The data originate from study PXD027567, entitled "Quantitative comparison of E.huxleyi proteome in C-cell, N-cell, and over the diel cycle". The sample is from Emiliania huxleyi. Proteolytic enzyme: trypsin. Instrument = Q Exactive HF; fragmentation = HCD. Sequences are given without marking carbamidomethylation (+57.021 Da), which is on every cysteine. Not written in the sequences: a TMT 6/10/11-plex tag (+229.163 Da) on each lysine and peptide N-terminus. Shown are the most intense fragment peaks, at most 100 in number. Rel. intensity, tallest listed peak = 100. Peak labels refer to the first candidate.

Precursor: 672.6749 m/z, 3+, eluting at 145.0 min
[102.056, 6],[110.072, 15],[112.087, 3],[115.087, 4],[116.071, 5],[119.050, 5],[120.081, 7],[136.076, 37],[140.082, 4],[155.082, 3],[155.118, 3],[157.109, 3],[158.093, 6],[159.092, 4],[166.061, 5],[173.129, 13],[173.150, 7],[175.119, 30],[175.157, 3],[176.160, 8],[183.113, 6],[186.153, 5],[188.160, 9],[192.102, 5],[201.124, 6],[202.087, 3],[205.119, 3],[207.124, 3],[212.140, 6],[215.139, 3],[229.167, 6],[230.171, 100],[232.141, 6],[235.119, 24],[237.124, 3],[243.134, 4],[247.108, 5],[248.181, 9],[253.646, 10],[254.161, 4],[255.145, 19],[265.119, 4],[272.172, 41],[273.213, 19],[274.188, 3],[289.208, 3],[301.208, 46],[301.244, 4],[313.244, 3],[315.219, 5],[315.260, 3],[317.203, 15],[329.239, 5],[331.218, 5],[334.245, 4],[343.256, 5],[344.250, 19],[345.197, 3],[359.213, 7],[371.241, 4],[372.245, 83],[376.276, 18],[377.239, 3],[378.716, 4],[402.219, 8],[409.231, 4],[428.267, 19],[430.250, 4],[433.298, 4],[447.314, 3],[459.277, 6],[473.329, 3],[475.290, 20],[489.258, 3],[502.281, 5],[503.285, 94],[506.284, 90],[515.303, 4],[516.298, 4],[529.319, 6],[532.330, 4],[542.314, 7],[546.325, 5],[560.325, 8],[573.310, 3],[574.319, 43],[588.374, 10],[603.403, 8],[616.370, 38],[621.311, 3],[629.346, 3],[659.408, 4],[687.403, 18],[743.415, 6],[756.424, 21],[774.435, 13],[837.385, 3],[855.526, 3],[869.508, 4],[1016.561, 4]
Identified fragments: 175.119: y_1 +R | 272.172: y_2 +P | 409.231: y_3 +H | 205.119: y_3^2 | 506.284: y_4 +P | 253.646: y_4^2 | 621.311: y_5 +D | 837.385: y_7 +TD | 317.203: b_1 +S | 503.285: b_2 +W | 574.319: b_3 +A | 687.403: b_4 +L | 774.435: b_5 +S | 1016.561: b_7 +IE | 157.109: y_1-18 | 158.093: y_1-17 | 254.161: y_2-18 | 255.145: y_2-17 | 489.258: y_4-17 | 756.424: b_5-18 | 869.508: b_6-18 | 289.208: a_1 | 475.290: a_2 | 546.325: a_3 | 659.408: a_4 | 173.129: LS-28 internal | 183.113: LS-18 internal | 201.124: LS internal | 207.124: PH-28 internal | 215.139: IE-28 internal | 235.119: PH internal | 237.124: YT-28 internal | 243.134: IE internal | 247.108: YT-18 internal | 265.119: YT internal | 102.056: immonium E | 110.072: immonium H | 112.087: immonium R-17 | 136.076: immonium Y | 159.092: immonium W | 230.171: tag ion
Best candidate: SWALSIEYTDDPHPR (prob. 99%)
Chemical formula: C88[13C]4H135N22[15N]O28; Error: +3.8 ppm; Explained intensity: 58%